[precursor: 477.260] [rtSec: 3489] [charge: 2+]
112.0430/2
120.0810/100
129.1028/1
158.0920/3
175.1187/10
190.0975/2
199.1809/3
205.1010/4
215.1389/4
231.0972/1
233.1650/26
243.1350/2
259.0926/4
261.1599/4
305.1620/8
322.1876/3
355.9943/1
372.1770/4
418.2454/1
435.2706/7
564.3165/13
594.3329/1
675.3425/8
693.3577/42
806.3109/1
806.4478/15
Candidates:
1) FLEELFR	99%
Molecular formula: C46H68N10O12
Monoisotopic mass: 952.5018 Da
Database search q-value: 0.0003
Order taken from the database: none
Ion assignments:
ion	m/z
y1	175.1187
y2	322.1876
y3	435.2706
y4	564.3165
y5	693.3577
y6	806.4478
b2	261.1599
y1-NH3	158.0920
y2-NH3	305.1620
y3-NH3	418.2454
y5-H2O	675.3425
a2	233.1650
internal-LE-CO	215.1389
internal-EE-CO	231.0972
internal-LE	243.1350
internal-EE	259.0926
internal-LEE	372.1770
immonium F	120.0810

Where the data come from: Experimental condition: organism: Treponema pedis; material: cell pellet. enzyme=trypsin. Spectra from Q Exactive.